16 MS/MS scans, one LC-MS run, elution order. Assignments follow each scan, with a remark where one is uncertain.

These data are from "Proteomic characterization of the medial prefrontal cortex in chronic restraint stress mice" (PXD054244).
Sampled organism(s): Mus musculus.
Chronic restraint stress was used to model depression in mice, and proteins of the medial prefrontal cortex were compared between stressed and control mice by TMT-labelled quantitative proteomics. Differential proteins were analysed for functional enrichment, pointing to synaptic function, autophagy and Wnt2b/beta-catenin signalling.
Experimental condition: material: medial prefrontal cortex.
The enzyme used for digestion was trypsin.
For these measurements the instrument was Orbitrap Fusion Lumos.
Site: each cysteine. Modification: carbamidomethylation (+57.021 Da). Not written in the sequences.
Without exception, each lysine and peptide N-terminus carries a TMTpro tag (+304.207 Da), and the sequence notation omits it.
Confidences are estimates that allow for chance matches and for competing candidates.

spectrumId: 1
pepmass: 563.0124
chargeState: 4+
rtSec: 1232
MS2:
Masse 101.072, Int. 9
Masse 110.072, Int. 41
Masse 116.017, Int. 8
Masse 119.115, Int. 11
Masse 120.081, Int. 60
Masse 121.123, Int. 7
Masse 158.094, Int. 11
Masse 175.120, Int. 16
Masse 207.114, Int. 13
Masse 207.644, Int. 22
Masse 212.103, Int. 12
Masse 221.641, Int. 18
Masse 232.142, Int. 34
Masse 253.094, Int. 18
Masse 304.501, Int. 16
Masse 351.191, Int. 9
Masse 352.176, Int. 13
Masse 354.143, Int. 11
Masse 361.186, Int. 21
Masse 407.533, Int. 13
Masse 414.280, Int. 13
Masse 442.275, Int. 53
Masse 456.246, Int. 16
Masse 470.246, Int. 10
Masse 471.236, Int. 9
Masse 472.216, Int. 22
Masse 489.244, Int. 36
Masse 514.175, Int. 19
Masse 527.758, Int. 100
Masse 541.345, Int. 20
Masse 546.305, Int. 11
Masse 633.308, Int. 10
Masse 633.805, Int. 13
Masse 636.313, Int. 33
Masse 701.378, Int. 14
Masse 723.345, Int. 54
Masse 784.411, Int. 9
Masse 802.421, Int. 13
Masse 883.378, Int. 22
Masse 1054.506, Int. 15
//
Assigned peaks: 101.07 = Q immonium, 110.07 = H immonium, 120.08 = F immonium, 158.09 = y1-NH3, 175.12 = y1, 212.10 = internal PN, 221.64 = b1++, 232.14 = y2, 253.09 = internal HD, 351.19 = b3++, 352.18 = b6+++, 354.14 = internal THD, 361.19 = y3, 414.28 = a1, 442.28 = b1, 470.25 = b5++, 471.24 = y4-H2O, 472.22 = y4-NH3, 489.24 = y4, 514.18 = internal CTHD, 527.76 = b6++, 541.35 = b2, 633.31 = b8++, 633.81 = b8++ M+1, 636.31 = y5, 701.38 = b3, 723.35 = y6, 784.41 = b4-H2O, 802.42 = b4, 883.38 = y7, 1054.51 = b6
Best candidate: HVCTHDPNTCSFQEGR (secure, 99%)

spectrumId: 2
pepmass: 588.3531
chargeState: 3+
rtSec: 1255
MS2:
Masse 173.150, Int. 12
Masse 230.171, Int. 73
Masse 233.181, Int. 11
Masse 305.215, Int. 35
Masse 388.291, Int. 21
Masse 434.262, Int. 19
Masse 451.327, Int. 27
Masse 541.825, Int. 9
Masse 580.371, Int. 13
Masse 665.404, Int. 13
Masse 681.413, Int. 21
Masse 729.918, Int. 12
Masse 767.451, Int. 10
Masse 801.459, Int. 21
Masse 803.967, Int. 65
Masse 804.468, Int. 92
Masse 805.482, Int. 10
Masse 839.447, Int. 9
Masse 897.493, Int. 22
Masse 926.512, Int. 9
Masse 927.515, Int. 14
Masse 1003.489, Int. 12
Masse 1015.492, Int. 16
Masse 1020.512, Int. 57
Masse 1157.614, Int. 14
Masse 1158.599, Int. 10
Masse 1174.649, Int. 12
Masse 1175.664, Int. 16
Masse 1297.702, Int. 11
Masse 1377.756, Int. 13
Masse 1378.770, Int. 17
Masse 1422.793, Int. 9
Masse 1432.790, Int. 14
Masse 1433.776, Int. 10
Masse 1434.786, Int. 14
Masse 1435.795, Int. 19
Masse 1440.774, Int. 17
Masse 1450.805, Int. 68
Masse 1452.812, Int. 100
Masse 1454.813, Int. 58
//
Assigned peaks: 305.22 = cleaved tag, 434.26 = b1, 451.33 = y1, 541.83 = b4++, 580.37 = y2, 665.40 = y6++, 681.41 = y3, 897.49 = y5
Best candidate: EKSETEK (probable, 90%)

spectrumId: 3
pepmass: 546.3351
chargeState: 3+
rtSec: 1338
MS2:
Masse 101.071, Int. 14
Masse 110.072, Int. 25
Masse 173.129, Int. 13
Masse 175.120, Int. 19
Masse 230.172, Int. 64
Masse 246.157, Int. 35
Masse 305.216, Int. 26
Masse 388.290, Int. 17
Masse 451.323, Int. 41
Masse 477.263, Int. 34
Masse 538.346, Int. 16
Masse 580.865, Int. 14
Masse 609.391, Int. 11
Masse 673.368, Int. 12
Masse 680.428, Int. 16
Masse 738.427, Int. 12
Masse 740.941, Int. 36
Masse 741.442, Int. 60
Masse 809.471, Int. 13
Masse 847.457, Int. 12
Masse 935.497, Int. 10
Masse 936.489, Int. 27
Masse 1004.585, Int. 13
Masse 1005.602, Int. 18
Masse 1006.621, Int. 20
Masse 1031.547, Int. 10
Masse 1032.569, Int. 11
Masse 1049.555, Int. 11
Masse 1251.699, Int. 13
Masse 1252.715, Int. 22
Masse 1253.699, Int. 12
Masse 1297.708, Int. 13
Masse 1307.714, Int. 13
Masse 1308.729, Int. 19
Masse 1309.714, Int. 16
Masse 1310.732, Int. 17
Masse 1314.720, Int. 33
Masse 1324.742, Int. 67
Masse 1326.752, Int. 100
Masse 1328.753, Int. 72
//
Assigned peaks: 305.22 = cleaved tag, 451.32 = y1, 477.26 = b2, 580.87 = y5++
Best candidate: GDYGGKK (probable, 90%)

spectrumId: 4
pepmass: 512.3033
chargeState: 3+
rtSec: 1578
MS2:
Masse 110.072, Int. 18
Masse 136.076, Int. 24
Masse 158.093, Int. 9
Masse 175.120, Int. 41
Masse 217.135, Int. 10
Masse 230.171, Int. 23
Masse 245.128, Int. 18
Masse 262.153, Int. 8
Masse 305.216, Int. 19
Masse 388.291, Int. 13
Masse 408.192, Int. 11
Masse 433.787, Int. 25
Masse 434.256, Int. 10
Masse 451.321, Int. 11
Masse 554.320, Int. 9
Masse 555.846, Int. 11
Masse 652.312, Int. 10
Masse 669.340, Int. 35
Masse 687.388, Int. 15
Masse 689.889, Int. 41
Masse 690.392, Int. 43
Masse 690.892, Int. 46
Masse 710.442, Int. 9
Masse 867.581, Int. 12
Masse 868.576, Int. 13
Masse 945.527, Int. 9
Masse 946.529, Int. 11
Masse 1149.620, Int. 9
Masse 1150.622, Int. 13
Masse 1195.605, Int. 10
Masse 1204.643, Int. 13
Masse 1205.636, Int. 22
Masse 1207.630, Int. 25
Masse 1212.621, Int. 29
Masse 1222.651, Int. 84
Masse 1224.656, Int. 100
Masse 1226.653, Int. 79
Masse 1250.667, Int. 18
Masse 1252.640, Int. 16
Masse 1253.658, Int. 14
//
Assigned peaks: 136.08 = Y immonium, 158.09 = y1-NH3, 175.12 = y1, 245.13 = y2-NH3, 262.15 = y2, 305.22 = cleaved tag, 408.19 = y3-NH3, 433.79 = b2++, 434.26 = b1, 555.85 = b4++, 652.31 = y5-NH3, 669.34 = y5
Best candidate: EKPFYSR (secure, 99%)

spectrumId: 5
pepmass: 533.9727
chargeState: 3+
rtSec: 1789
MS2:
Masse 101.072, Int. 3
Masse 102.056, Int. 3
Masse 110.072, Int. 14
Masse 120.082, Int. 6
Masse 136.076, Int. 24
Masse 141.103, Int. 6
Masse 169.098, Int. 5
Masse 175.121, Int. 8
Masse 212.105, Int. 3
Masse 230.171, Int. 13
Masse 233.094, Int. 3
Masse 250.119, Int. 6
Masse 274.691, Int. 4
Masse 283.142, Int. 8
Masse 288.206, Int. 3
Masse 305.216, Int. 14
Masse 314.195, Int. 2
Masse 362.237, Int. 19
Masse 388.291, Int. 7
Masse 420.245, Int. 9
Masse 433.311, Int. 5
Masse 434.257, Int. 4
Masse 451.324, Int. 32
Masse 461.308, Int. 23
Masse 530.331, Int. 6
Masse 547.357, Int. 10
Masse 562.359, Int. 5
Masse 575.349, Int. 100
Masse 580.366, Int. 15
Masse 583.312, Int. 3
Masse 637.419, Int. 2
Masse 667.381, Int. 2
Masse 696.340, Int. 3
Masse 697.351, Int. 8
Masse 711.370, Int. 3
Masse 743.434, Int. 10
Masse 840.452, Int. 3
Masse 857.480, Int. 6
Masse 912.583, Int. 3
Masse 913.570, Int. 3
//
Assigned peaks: 102.06 = E immonium, 136.08 = Y immonium, 141.10 = internal PA-CO, 169.10 = internal PA, 212.11 = internal NP, 283.14 = internal NPA, 305.22 = cleaved tag, 362.24 = b1, 433.31 = a2, 451.32 = y1, 461.31 = b2, 547.36 = a3, 562.36 = y2-H2O, 575.35 = b3, 580.37 = y2, 743.43 = b5, 840.45 = b6-NH3, 857.48 = b6
Best candidate: GVNPANYEK (secure, 99%)

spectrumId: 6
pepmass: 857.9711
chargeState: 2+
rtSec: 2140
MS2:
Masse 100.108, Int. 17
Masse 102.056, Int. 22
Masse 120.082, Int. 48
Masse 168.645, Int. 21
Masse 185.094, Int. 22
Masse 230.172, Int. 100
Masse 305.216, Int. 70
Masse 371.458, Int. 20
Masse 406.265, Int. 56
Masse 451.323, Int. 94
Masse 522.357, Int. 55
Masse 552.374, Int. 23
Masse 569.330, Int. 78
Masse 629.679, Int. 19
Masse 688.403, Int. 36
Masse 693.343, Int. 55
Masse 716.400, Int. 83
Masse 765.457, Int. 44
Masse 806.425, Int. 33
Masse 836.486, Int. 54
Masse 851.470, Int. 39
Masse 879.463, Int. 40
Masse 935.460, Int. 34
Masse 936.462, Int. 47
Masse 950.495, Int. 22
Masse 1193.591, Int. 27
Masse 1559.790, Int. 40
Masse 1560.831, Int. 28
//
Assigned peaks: 102.06 = E immonium, 120.08 = F immonium, 305.22 = cleaved tag, 406.27 = b1, 451.32 = y1, 522.36 = y2, 569.33 = b2, 688.40 = a3, 716.40 = b3, 836.49 = y5, 851.47 = a4, 879.46 = b4, 950.50 = b5, 1193.59 = b7
Best candidate: TYFYANEAK (secure, 99%)

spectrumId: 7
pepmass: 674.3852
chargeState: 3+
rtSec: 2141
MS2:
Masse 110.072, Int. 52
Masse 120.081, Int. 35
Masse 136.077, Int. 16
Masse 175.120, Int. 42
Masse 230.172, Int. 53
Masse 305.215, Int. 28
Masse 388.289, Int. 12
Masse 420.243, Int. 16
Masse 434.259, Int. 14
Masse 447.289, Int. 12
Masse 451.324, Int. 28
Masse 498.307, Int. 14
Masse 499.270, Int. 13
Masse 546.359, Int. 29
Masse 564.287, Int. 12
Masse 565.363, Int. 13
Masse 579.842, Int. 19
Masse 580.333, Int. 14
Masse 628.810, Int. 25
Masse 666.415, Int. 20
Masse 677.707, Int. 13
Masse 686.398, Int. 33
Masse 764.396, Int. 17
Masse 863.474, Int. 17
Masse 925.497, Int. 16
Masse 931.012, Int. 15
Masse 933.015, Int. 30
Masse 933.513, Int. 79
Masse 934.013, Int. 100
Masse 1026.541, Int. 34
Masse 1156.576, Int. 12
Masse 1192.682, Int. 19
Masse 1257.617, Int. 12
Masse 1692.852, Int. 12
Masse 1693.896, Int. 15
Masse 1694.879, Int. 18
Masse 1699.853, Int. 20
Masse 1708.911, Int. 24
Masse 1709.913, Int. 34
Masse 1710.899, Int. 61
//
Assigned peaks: 120.08 = F immonium, 136.08 = Y immonium, 175.12 = y1, 305.22 = cleaved tag, 434.26 = b1, 498.31 = b3++, 579.84 = b4++, 686.40 = b6++, 764.40 = y6, 863.47 = y7, 1026.54 = y8
Best candidate: EKEYVNIQSFR (secure, 99%)

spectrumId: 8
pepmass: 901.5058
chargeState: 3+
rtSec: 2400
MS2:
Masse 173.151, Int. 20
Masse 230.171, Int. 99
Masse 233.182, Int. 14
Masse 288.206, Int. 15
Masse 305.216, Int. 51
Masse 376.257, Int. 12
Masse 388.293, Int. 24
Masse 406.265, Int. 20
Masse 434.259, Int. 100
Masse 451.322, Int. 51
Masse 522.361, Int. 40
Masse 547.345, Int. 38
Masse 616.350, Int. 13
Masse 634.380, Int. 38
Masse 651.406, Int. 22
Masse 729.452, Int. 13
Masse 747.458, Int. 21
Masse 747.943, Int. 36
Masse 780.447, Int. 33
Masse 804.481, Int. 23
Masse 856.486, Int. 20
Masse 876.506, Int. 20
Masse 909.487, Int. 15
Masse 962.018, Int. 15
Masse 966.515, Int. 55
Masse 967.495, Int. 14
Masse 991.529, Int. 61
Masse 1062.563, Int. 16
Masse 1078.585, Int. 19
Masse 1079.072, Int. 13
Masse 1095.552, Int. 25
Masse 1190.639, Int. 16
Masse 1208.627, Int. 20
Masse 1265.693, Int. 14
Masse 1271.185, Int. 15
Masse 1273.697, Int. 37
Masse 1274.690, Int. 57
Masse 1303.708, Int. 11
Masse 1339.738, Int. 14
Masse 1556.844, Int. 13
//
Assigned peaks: 305.22 = cleaved tag, 406.27 = a1, 434.26 = b1, 451.32 = y1, 522.36 = y2, 547.35 = b2, 616.35 = b3-H2O, 634.38 = b3, 651.41 = y3, 729.45 = b4-H2O, 747.46 = b4, 747.94 = b8++, 780.45 = y4, 804.48 = b9++, 856.49 = y10++, 876.51 = b5, 909.49 = y5, 962.02 = b12++, 966.52 = y6, 991.53 = b6, 1062.56 = b7, 1078.59 = y14++, 1095.55 = y7, 1190.64 = y8-H2O, 1208.63 = y8
Best candidate: EISIEDAKLEGEEEAK (secure, 99%)

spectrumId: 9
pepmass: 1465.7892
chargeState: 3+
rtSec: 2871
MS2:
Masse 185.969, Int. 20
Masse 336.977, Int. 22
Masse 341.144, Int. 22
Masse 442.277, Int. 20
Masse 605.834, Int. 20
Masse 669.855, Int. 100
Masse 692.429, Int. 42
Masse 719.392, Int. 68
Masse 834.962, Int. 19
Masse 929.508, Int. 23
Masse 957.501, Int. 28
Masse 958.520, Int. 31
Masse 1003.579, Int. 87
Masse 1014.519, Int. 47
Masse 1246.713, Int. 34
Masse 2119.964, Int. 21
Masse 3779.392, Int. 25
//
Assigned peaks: 341.14 = internal PDQ, 442.28 = b1, 605.83 = b9++, 669.86 = b10++, 692.43 = y4, 719.39 = b11++, 929.51 = a6, 957.50 = b6, 1003.58 = y7, 1014.52 = b7, 1246.71 = y10
Best candidate: HSEEGLGPVQVVAEIPDQPEALQPGPGITAAPVDSGPK (uncertain, 60%)

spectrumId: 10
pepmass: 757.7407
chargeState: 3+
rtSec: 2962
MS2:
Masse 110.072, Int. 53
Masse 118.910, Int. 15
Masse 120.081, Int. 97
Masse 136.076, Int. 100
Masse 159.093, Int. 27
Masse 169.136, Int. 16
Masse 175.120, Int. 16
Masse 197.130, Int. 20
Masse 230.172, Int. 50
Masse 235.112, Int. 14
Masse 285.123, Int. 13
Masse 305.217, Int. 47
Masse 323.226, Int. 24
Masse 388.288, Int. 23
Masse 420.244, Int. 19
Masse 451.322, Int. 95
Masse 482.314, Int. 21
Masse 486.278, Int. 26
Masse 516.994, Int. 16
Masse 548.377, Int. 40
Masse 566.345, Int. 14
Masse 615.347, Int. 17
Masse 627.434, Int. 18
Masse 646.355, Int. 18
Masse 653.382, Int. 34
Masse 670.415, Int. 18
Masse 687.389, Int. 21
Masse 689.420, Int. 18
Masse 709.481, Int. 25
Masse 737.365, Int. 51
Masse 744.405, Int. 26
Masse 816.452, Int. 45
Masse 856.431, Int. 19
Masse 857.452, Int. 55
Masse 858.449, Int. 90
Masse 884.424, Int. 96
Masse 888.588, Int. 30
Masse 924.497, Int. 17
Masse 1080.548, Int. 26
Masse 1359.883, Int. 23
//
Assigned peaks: 120.08 = F immonium, 136.08 = Y immonium, 169.14 = internal PV-CO, 197.13 = internal PV, 305.22 = cleaved tag, 451.32 = y1, 566.35 = y2, 653.38 = y3, 737.37 = b4, 816.45 = y4, 856.43 = a5, 884.42 = b5, 1080.55 = b7
Best candidate: SQGCFPVYLVYSDK (secure, 99%)

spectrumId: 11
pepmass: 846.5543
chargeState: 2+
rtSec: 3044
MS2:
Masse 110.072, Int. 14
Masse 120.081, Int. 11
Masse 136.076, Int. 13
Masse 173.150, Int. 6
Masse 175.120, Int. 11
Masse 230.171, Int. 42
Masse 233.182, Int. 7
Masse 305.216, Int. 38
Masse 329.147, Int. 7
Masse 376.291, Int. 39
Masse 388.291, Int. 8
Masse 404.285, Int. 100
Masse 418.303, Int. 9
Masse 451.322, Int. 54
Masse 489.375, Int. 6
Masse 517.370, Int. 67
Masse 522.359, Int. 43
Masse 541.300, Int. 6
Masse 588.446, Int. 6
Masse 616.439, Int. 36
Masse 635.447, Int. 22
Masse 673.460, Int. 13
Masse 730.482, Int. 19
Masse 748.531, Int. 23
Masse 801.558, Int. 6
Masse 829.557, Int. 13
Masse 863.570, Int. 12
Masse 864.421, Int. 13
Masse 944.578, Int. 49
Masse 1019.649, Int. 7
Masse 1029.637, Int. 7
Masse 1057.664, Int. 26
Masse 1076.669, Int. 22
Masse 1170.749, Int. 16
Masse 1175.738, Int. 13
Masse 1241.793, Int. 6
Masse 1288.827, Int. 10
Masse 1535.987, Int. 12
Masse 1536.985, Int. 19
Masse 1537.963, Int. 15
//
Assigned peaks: 305.22 = cleaved tag, 329.15 = internal GGVD, 376.29 = a1, 404.29 = b1, 451.32 = y1, 489.38 = a2, 517.37 = b2, 522.36 = y2, 588.45 = a3, 616.44 = b3, 635.45 = y3, 673.46 = b4, 730.48 = b5, 748.53 = y4, 801.56 = a6, 829.56 = b6, 944.58 = b7, 1019.65 = y7, 1057.66 = b8, 1076.67 = y8, 1170.75 = b9, 1175.74 = y9, 1241.79 = b10, 1288.83 = y10
Best candidate: VIVGGVDLLAK (secure, 99%)

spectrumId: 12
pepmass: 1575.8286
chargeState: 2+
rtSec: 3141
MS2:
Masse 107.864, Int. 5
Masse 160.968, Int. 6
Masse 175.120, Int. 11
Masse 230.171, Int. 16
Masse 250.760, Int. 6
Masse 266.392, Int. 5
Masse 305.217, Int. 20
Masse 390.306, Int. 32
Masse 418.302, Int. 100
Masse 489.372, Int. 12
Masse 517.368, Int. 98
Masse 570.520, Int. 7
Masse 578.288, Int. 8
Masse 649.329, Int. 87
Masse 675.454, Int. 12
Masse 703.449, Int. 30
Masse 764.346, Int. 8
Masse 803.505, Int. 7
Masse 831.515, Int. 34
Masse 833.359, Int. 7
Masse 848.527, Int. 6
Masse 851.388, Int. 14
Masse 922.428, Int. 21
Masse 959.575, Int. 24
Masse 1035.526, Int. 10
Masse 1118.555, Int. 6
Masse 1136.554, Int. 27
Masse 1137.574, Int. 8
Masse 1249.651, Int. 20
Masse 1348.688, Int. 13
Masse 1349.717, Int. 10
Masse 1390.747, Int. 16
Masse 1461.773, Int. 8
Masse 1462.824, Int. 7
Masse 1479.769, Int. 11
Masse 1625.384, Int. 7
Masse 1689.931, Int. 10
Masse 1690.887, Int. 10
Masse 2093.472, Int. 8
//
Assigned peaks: 175.12 = y1, 305.22 = cleaved tag, 390.31 = a1, 418.30 = b1, 489.37 = a2, 517.37 = b2, 578.29 = y5, 649.33 = y6, 675.45 = a3, 703.45 = b3, 764.35 = y7, 831.52 = b4, 833.36 = y8-H2O, 851.39 = y8, 922.43 = y9, 959.58 = b5, 1035.53 = y10, 1118.56 = y11-H2O, 1136.55 = y11, 1249.65 = y12, 1348.69 = y13, 1390.75 = b9, 1461.77 = b10, 1479.77 = y14
Best candidate: LVWQQSSQEAPIMVITLASDASSQTR (secure, 99%)

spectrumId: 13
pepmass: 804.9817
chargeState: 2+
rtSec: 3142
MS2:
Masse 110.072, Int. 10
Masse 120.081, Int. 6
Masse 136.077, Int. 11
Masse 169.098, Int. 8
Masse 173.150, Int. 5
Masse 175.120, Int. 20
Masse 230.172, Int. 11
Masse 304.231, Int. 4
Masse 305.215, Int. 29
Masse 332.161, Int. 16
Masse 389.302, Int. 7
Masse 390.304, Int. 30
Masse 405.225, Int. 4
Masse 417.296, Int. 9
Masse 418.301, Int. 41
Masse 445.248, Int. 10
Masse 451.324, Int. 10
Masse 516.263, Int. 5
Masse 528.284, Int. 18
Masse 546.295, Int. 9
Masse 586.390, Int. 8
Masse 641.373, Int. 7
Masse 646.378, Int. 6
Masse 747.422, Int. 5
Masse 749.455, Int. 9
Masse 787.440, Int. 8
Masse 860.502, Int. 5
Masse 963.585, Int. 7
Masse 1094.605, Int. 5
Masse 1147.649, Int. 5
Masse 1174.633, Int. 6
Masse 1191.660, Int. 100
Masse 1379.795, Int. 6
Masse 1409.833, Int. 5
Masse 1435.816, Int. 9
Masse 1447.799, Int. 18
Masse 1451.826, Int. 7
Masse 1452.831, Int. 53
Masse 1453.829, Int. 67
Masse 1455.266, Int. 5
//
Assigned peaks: 136.08 = Y immonium, 169.10 = internal PA, 175.12 = y1, 305.22 = cleaved tag, 332.16 = internal PAY, 390.30 = a1, 405.23 = y3, 418.30 = b1, 445.25 = internal PAYL, 516.26 = y4-NH3, 546.30 = internal PAYLT, 586.39 = b3, 646.38 = y5, 747.42 = y6, 749.46 = b4, 860.50 = y7, 963.59 = b6, 1094.61 = y9, 1174.63 = y10-NH3, 1191.66 = y10
Best candidate: LPAYLTIQMVR (secure, 99%)

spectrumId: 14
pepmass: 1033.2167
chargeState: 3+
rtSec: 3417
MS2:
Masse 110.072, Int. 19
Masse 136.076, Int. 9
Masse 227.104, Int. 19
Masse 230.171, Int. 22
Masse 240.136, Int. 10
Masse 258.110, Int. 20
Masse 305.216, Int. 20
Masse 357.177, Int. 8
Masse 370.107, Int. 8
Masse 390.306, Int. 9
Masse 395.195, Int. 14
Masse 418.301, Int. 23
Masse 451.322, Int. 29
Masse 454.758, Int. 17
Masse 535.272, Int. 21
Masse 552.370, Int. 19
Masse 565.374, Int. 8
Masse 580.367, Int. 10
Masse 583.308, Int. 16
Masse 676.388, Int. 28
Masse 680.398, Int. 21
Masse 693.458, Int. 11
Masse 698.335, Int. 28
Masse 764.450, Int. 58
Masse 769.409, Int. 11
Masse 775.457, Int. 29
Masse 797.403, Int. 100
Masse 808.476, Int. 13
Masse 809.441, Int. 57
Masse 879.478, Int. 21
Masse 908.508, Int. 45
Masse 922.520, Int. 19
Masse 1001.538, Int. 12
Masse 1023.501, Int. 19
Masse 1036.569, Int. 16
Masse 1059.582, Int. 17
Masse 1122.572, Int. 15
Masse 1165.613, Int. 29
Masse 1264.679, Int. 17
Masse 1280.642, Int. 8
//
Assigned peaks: 110.07 = H immonium, 136.08 = Y immonium, 240.14 = internal PAA, 258.11 = internal QE, 305.22 = cleaved tag, 357.18 = internal EVQ, 390.31 = a1, 418.30 = b1, 451.32 = y1, 565.37 = b2, 580.37 = y2, 680.40 = b3, 808.48 = y4, 809.44 = b4, 908.51 = b5, 922.52 = y5, 1036.57 = b6, 1059.58 = y6, 1165.61 = b7, 1264.68 = b8
Best candidate: LFDEVQEVIYCPAAVHNDLEK (secure, 99%)

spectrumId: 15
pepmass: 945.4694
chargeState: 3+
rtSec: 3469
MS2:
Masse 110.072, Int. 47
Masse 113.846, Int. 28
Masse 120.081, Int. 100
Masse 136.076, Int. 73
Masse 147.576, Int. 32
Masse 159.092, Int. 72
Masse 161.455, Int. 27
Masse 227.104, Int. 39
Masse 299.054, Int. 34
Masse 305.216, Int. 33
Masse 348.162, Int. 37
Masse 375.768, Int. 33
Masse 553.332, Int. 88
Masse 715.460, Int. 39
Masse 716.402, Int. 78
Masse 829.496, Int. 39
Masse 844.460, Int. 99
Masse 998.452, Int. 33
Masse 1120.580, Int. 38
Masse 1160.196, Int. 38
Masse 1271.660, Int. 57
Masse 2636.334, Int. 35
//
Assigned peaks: 110.07 = H immonium, 120.08 = F immonium, 136.08 = Y immonium, 159.09 = W immonium, 305.22 = cleaved tag, 553.33 = b2, 715.46 = y6, 716.40 = b3, 829.50 = y7, 844.46 = b4, 1120.58 = b6, 1271.66 = y11
Best candidate: TFYQFEAAWDSSMHNSLLLNR (probable, 90%)

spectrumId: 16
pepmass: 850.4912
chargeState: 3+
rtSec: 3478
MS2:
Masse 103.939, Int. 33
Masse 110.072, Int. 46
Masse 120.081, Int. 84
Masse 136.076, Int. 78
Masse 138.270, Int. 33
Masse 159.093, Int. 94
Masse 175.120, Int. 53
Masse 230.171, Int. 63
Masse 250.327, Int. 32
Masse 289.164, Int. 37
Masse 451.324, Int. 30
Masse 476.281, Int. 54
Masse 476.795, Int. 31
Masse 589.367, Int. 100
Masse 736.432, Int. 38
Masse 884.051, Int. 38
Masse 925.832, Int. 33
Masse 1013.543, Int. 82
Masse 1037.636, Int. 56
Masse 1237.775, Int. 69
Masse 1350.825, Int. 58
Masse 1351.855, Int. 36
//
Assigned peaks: 120.08 = F immonium, 136.08 = Y immonium, 159.09 = W immonium, 175.12 = y1, 476.28 = b2, 589.37 = b3, 736.43 = b4, 1013.54 = b6, 1037.64 = y6, 1237.78 = y8, 1350.83 = y9
Best candidate: GNIFNYWITVSKPVFR (secure, 99%)